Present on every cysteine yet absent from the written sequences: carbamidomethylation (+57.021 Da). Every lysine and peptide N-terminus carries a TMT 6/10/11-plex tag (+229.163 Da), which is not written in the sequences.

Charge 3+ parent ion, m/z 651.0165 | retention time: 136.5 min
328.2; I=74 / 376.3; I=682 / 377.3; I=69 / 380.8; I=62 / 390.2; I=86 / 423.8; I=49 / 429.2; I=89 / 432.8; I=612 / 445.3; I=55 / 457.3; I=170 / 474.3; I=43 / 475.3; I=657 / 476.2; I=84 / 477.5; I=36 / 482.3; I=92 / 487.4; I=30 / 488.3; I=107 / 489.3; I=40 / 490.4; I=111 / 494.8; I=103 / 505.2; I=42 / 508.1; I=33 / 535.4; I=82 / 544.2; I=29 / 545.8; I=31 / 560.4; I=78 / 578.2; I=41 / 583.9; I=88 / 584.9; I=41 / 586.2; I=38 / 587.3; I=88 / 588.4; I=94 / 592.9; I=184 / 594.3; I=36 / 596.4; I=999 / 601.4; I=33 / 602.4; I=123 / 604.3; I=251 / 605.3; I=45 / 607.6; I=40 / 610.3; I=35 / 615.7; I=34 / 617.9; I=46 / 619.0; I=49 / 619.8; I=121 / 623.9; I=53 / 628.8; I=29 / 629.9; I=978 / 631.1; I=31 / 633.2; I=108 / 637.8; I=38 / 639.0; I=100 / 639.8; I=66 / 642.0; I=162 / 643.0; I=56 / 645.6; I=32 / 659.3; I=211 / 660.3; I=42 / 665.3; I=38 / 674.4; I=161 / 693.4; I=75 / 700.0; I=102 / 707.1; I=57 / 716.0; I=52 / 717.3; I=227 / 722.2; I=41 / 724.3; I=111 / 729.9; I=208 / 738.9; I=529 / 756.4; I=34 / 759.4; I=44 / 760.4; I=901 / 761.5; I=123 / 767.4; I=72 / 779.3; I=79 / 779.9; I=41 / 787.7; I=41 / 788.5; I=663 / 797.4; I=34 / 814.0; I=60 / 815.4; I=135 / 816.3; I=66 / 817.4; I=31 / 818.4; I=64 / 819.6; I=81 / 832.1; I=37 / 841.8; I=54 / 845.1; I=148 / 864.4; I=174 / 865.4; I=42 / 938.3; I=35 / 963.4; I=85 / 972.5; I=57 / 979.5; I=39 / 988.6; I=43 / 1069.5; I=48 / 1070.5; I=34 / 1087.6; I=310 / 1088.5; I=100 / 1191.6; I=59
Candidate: LGSTATPDDPYEVK [0.99]
Monoisotopic mass: 1950.0352 Da
Precursor error: -3.8 ppm
Explained intensity: 62%
Cleavages seen: 10 of 13
Protein: N-acyl-aromatic-L-amino acid amidohydrolase (carboxylate-forming) (Acy3, Q5M876)
Precursor neutral mass: 1950.028 Da
Specificity: one end was not made by the enzyme
Interpreted peaks: y8++ 596.4, b6+ 760.4, y1+ 376.3, b13++ 788.5, y2+ 475.3, y5++ 432.8, b12++ 738.9, b9+ 1087.6, y3+ 604.3, b5+ 659.3, b12-H2O++ 729.9, b10++ 592.9, y5+ 864.4, y2-H2O+ 457.3, b11++ 674.4, b6+ 13C 761.5, y6++ 490.4, b9+ 13C 1088.5, b4+ 588.4, b7++ 429.2, y3-NH3+ or y8-H2O++ 587.3, b10-H2O++ 583.9, y2+ 13C 476.2, b9-H2O++ 535.4, y4+ 767.4, y1+ 13C 377.3, y8+ 1191.6, b8+ 972.5, b9-H2O+ 1069.5, y3+ 13C 605.3, y5+ 13C 865.4, b5+ 13C 660.3, y6+ 979.5, b9-H2O+ 13C 1070.5, b9++ 544.2

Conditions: The analysed material came from Rattus norvegicus. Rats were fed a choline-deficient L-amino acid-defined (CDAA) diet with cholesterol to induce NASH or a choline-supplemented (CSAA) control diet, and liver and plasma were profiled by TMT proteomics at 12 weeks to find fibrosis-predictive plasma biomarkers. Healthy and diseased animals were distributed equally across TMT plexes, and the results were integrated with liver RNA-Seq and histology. The protein sample was treated with trypsin for digestion. Precursors were fragmented using CID; instrument: Orbitrap Fusion Lumos. Expect fragment mass errors of up to 0.5 m/z.